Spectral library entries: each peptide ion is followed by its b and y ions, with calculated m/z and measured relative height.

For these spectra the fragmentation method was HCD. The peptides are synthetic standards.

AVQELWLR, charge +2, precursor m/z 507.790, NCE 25
171.113: 48 "b2"
175.119: 16 "y1"
288.203: 28 "y2"
294.187: 4 "y4 2+"
299.171: 18 "b3"
422.737: 44 "y6 2+"
428.214: 12 "b4"
472.272: 9 "y7 2+"
474.282: 45 "y3"
541.298: 5 "b5"
587.366: 32 "y4"
716.409: 62 "y5"
727.377: 2 "b6"
840.461: 1 "b7"
844.468: 100 "y6"
943.536: 1 "y7"

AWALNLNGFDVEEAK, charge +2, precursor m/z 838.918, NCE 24
147.113: 6 "y1"
218.150: 13 "y2"
258.124: 69 "b2"
329.161: 100 "b3"
347.193: 10 "y3"
419.203: 1 "y7 2+"
442.245: 17 "b4"
476.235: 17 "y4"
556.288: 15 "b5"
561.277: 1 "y10 2+"
575.304: 10 "y5"
618.299: 3 "y11 2+"
669.372: 17 "b6"
674.841: 6 "y12 2+"
690.330: 13 "y6"
710.359: 7 "y13 2+"
783.415: 4 "b7"
803.399: 3 "y14 2+"
837.399: 8 "y7"
840.436: 1 "b8"
894.420: 36 "y8"
987.505: 1 "b9"
1008.463: 64 "y9"
1102.532: 1 "b10"
1121.547: 29 "y10"
1201.600: 1 "b11"
1235.590: 48 "y11"
1330.643: 1 "b12"
1348.674: 19 "y12"
1419.711: 16 "y13"
1459.685: 1 "b13"
1530.722: 1 "b14"

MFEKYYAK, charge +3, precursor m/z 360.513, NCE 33
147.113: 100 "y1"
218.150: 53 "y2"
381.213: 45 "y3"
474.745: 3 "y7 2+"
544.277: 29 "y4"
672.372: 18 "y5"
801.414: 9 "y6"

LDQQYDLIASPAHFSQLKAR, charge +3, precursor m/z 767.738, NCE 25
175.119: 7 "y1"
229.118: 22 "b2"
357.177: 26 "b3"
485.235: 22 "b4"
493.780: 5 "y8 2+"
577.825: 20 "y10 2+"
621.341: 33 "y11 2+"
648.299: 12 "b5"
656.860: 73 "y12 2+"
713.402: 54 "y13 2+"
763.326: 11 "b6"
769.944: 41 "y14 2+"
827.457: 82 "y15 2+"
849.494: 9 "y7"
876.410: 8 "b7"
908.989: 100 "y16 2+"
973.018: 50 "y17 2+"
1028.529: 13 "b18 2+"
1037.047: 16 "y18 2+"
1060.531: 5 "b9"
1094.561: 15 "y19 2+"
1154.643: 9 "y10"

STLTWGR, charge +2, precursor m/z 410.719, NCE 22
175.119: 4 "y1"
189.087: 40 "b2"
232.140: 9 "y2"
260.137: 1 "y4 2+"
302.171: 4 "b3"
316.679: 16 "y5 2+"
367.203: 4 "y6 2+"
403.219: 6 "b4"
418.220: 38 "y3"
519.267: 92 "y4"
632.352: 100 "y5"
733.399: 3 "y6"

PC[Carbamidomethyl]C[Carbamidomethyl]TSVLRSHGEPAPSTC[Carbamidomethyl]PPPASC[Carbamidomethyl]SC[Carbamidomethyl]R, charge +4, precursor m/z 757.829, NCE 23
175.119: 1 "y1"
258.091: 1 "b2"
419.171: 3 "y7 2+"
467.697: 8 "y8 2+"
516.224: 100 "y9 2+"
518.238: 1 "b14 3+"
550.589: 1 "b15 3+"
579.600: 1 "b16 3+"
582.212: 1 "y4"
596.239: 6 "y10 2+"
599.776: 1 "b10 2+"
613.282: 3 "b17 3+"
646.763: 1 "y11 2+"
666.626: 8 "b18 3+"
669.244: 1 "y5"
692.808: 2 "b12 2+"
698.977: 2 "b19 3+"
731.328: 3 "b20 3+"
738.805: 2 "y13 2+"
740.281: 2 "y6"
763.678: 1 "b21 3+"
776.853: 10 "b14 2+"
837.334: 11 "y7"
868.896: 3 "b16 2+"
919.420: 8 "b17 2+"
934.387: 17 "y8"
999.435: 37 "b18 2+"
1031.440: 21 "y9"
1191.470: 1 "y10"
1384.610: 1 "b12"

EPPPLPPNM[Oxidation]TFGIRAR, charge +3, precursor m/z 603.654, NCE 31
175.119: 4 "y1"
227.103: 6 "b2"
246.156: 1 "y2"
324.155: 2 "b3"
541.282: 2 "y9 2+"
589.809: 10 "y10 2+"
638.335: 100 "y11 2+"
694.877: 10 "y12 2+"
719.431: 1 "y6"
743.403: 48 "y13 2+"
791.930: 51 "y14 2+"
820.479: 1 "y7"

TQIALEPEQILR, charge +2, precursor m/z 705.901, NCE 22
175.119: 4 "y1"
230.114: 93 "b2"
288.203: 4 "y2"
343.198: 47 "b3"
378.224: 1 "y6 2+"
401.287: 3 "y3"
414.235: 41 "b4"
442.745: 1 "y7 2+"
527.319: 26 "b5"
529.346: 2 "y4"
534.806: 1 "y9 2+"
591.348: 13 "y10 2+"
655.377: 3 "y11 2+"
656.361: 35 "b6"
658.388: 1 "y5"
753.414: 1 "b7"
755.441: 100 "y6"
882.457: 1 "b8"
884.484: 56 "y7"
997.568: 41 "y8"
1010.515: 1 "b9"
1068.605: 53 "y9"
1123.599: 2 "b10"
1181.689: 41 "y10"
1236.683: 2 "b11"